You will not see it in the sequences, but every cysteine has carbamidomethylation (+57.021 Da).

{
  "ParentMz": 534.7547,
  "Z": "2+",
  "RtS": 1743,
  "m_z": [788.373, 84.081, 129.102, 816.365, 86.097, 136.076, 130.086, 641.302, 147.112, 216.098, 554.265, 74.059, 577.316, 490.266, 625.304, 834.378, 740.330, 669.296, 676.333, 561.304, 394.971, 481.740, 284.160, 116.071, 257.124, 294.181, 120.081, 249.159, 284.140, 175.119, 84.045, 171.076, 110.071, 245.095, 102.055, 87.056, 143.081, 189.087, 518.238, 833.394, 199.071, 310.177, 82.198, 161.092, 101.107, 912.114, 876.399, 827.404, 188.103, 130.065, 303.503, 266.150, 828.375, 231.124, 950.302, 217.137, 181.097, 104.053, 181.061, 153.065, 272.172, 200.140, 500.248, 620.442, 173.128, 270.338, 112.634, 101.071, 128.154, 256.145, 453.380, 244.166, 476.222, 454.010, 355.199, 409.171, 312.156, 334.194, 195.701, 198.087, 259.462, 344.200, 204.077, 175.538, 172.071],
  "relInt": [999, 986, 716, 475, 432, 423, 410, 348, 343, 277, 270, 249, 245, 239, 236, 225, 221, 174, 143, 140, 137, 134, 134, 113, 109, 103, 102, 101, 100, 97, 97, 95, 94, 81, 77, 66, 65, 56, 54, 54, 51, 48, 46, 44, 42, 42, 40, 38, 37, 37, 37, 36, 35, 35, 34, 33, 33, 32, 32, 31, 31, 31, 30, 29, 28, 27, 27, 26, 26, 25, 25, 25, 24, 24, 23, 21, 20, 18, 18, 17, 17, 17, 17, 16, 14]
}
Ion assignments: a1 = 74.059 | imm(K-17) = 84.081 | imm(L/I) = 86.097 | imm(N) = 87.056 | imm(K) = 101.107 | imm(M) = 104.053 | y1-18 = 129.102 | y1-17 = 130.086 | imm(Y) = 136.076 | y1 = 147.112 | a2 = 188.103 | b2-18 = 198.087 | b2-17 = 199.071 | b2 = 216.098 | y2 = 310.177 | b3-17 = 312.156 | y4-64 = 490.266 | y4 = 554.265 | y5-64 = 561.304 | y5 = 625.304 | y6-64 = 676.333 | y6 = 740.330
Matches:
* TNLDAPM[+15.9949]YK (prob. 99%)
Elemental formula: C46H73N11O16S; Error: -0.8 ppm; Explained intensity: 50%; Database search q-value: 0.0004; Organism: Schistosoma mansoni; Neutral mass: 1067.495 Da; Order not shown by the fragments: T1-N2, P6-M7

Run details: The sample is from Schistosoma mansoni. Recorded for this sample: material: esophageal fragment; time: adult, 45 days after mouse infection. Digestion enzyme: trypsin.